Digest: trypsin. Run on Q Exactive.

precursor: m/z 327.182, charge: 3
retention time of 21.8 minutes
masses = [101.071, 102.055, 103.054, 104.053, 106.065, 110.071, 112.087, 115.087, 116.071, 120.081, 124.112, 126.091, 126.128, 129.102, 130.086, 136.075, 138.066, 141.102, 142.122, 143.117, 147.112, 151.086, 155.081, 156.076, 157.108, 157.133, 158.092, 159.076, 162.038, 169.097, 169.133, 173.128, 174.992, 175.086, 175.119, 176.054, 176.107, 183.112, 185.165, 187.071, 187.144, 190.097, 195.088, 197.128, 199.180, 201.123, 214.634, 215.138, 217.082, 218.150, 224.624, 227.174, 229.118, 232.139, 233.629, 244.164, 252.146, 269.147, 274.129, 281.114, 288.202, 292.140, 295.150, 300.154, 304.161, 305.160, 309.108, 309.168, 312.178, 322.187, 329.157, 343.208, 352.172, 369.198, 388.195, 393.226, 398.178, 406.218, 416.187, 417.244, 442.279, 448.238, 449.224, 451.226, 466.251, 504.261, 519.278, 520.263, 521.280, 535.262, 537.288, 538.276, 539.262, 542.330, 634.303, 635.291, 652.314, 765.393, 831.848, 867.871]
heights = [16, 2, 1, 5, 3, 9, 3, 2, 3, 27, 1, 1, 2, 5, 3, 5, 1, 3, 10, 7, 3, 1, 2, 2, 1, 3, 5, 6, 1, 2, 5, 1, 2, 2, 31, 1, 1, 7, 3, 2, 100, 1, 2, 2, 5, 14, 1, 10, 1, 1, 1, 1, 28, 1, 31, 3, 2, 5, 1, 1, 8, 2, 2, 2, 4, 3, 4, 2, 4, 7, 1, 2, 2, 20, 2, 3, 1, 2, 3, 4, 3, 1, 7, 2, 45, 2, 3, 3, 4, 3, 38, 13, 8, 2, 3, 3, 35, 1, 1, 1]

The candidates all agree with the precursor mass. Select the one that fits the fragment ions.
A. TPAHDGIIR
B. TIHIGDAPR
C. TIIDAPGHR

Answer: C (TIIDAPGHR).

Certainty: 99%
Labelled peaks: {"imm. H": 110.071, "imm. R-17": 112.087, "int. AP-28": 141.102, "int. PG": 155.081, "y1-18": 157.108, "y1-17": 158.092, "int. DA-28": 159.076, "int. AP": 169.097, "y1": 175.119, "int. DA": 187.071, "a2": 187.144, "int. GH": 195.088, "b2-18": 197.128, "int. II-28": 199.180, "int. ID-28": 201.123, "b2": 215.138, "int. II": 227.174, "int. ID": 229.118, "y4^2+": 233.629, "y5^2+": 269.147, "int. PGH": 292.140, "y2-17": 295.150, "int. IDA": 300.154, "y2": 312.178, "y3-17": 352.172, "y3": 369.198, "y4-18": 448.238, "y4-17": 449.224, "y4": 466.251, "y5-17": 520.263, "y5": 537.288, "y6-18": 634.303, "y6-17": 635.291, "y6": 652.314, "y7": 765.393}